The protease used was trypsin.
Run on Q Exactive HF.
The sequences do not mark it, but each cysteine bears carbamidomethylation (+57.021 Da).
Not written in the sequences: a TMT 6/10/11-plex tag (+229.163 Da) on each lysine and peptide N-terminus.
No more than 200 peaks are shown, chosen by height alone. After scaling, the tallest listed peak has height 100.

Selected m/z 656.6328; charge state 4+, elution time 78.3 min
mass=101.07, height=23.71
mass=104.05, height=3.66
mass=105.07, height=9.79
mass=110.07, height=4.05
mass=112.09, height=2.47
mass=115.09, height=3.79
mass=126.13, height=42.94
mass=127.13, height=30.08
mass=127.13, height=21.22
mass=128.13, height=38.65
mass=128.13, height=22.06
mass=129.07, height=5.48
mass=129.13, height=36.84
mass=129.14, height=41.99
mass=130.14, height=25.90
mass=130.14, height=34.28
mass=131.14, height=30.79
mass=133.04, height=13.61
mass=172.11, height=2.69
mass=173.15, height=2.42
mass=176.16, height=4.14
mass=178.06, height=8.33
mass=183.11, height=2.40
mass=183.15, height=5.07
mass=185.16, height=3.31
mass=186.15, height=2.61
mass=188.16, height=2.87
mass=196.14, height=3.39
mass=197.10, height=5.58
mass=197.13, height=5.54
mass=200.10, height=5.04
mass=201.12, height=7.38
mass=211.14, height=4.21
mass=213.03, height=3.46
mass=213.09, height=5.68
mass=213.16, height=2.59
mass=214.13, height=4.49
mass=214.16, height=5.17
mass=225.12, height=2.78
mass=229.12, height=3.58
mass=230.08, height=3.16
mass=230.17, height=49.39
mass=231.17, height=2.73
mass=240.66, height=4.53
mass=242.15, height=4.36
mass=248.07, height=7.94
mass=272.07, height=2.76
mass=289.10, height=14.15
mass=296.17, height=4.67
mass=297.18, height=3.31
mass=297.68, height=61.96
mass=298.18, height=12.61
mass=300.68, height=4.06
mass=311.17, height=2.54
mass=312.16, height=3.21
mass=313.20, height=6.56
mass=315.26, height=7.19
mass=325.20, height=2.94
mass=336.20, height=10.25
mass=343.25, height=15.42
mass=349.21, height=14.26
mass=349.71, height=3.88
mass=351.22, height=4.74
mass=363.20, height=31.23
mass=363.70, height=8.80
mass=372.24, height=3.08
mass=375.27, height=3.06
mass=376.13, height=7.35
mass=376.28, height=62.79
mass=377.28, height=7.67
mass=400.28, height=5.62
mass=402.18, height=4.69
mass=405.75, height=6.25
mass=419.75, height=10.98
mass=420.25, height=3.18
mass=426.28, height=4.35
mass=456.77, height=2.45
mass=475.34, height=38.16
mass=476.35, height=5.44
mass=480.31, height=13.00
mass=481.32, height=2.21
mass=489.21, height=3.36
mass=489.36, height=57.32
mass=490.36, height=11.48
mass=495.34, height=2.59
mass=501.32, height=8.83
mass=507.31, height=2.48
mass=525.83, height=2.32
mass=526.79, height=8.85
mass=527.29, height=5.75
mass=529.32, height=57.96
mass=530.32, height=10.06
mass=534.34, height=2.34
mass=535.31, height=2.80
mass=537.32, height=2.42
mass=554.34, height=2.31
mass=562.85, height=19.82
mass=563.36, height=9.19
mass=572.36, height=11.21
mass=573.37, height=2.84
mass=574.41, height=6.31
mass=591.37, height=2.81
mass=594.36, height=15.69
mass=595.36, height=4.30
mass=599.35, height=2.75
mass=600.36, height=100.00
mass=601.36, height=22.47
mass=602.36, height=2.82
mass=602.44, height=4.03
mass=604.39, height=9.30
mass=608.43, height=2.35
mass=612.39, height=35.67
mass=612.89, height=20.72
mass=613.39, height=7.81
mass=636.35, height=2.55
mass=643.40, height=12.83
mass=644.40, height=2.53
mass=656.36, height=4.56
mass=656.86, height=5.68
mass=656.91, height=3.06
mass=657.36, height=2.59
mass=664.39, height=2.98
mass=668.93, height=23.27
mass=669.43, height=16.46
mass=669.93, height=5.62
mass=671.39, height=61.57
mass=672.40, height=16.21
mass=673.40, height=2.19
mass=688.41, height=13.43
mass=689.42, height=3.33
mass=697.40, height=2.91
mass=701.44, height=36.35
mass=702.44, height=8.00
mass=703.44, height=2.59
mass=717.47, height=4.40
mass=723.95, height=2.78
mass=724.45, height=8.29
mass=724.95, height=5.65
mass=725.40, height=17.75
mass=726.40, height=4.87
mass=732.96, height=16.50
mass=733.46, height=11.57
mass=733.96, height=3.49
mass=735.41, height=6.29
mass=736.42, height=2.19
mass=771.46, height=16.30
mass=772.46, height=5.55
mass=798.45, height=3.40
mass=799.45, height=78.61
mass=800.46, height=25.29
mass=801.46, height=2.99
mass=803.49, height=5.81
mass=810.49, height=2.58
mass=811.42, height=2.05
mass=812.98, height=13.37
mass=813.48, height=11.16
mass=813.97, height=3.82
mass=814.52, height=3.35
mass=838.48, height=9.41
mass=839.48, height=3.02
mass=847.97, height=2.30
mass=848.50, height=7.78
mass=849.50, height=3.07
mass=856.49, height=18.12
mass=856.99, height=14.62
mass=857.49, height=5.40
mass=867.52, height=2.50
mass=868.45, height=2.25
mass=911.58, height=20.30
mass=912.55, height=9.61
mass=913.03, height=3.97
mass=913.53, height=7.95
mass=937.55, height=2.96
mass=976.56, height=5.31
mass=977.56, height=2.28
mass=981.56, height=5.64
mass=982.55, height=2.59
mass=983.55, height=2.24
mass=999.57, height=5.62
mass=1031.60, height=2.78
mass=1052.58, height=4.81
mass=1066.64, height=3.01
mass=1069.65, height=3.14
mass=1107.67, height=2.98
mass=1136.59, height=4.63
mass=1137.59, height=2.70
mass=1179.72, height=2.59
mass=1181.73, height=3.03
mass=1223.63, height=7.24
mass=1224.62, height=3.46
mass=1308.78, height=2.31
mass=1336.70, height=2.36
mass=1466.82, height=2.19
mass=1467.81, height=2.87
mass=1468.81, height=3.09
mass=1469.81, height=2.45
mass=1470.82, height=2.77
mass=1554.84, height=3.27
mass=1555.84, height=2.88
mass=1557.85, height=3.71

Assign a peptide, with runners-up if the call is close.
LGEAAQLSCQIVGRPLPDIK - 99%

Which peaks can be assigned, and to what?
| m/z | ion |
|---|---|
| 101.07 | imm Q |
| 112.09 | imm R-NH3 |
| 126.13 | tag reporter |
| 127.13 | tag reporter |
| 127.13 | tag reporter |
| 128.13 | tag reporter |
| 128.13 | tag reporter |
| 129.13 | tag reporter |
| 129.14 | tag reporter |
| 130.14 | tag reporter |
| 130.14 | tag reporter |
| 131.14 | tag reporter |
| 133.04 | imm C(cam) |
| 172.11 | int(AQ-CO) |
| 183.11 | int(LS-H2O) |
| 183.15 | int(PL-CO) |
| 185.16 | int(IV-CO) |
| 200.10 | int(AQ) |
| 201.12 | int(LS) |
| 211.14 | int(PL) |
| 213.09 | int(PD) |
| 213.16 | int(IV) |
| 214.13 | int(GR) |
| 214.16 | int(QL-CO) |
| 229.12 | int(DI) |
| 230.17 | whole tag |
| 231.17 | whole tag M+1 |
| 242.15 | int(QL) |
| 248.07 | int(SC) |
| 289.10 | int(CQ) |
| 313.20 | int(VGR) |
| 315.26 | a(1) |
| 343.25 | b(1) |
| 351.22 | y(4)²⁺ |
| 376.13 | int(SCQ) |
| 376.28 | y(1) |
| 377.28 | y(1) M+1 |
| 400.28 | b(2) |
| 402.18 | int(CQI) |
| 426.28 | int(IVGR) |
| 489.21 | int(QLSC) |
| 489.36 | y(2) |
| 490.36 | y(2) M+1 |
| 501.32 | a(3) |
| 525.83 | y(7)-NH3²⁺ |
| 529.32 | b(3) |
| 530.32 | b(3) M+1 |
| 534.34 | y(7)²⁺ |
| 554.34 | y(8)-NH3²⁺ |
| 562.85 | y(8)²⁺ |
| 563.36 | y(8)²⁺ M+1 |
| 572.36 | a(4) |
| 573.37 | a(4) M+1 |
| 600.36 | b(4) |
| 601.36 | b(4) M+1 |
| 602.36 | b(4) M+2 |
| 604.39 | y(3) |
| 612.39 | y(9)²⁺ |
| 612.89 | y(9)²⁺ M+1 |
| 613.39 | y(9)²⁺ M+2 |
| 643.40 | a(5) |
| 644.40 | a(5) M+1 |
| 668.93 | y(10)²⁺ |
| 669.43 | y(10)²⁺ M+1 |
| 669.93 | y(10)²⁺ M+2 |
| 671.39 | b(5) |
| 672.40 | b(5) M+1 |
| 673.40 | b(5) M+2 |
| 701.44 | y(4) |
| 702.44 | y(4) M+1 |
| 703.44 | y(4) M+2 |
| 723.95 | y(11)-H2O²⁺ |
| 724.45 | y(11)-NH3²⁺ |
| 724.95 | y(11)-NH3²⁺ M+1 |
| 732.96 | y(11)²⁺ |
| 733.46 | y(11)²⁺ M+1 |
| 733.96 | y(11)²⁺ M+2 |
| 771.46 | a(6) |
| 772.46 | a(6) M+1 |
| 799.45 | b(6) |
| 800.46 | b(6) M+1 |
| 801.46 | b(6) M+2 |
| 812.98 | y(12)²⁺ |
| 813.48 | y(12)²⁺ M+1 |
| 813.97 | y(12)²⁺ M+2 |
| 814.52 | y(5) |
| 856.49 | y(13)²⁺ |
| 856.99 | y(13)²⁺ M+1 |
| 857.49 | y(13)²⁺ M+2 |
| 911.58 | y(6) |
| 913.03 | y(14)²⁺ |
| 913.53 | y(14)²⁺ M+1 |
| 981.56 | b(8)-H2O |
| 982.55 | b(8)-H2O M+1 |
| 983.55 | b(8)-H2O M+2 |
| 999.57 | b(8) |
| 1107.67 | y(8)-NH3 |

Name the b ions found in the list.
b1, b2, b3, b4, b5, b6 and b8.

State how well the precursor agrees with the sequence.
The calculated m/z equals 656.6306; accordingly, the error equals +3.4 ppm.

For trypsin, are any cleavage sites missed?
None were missed.

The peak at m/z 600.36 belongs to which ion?
That's b(4) at m/z 600.36, in other words the first 4 residues (LGEA), charge 1+.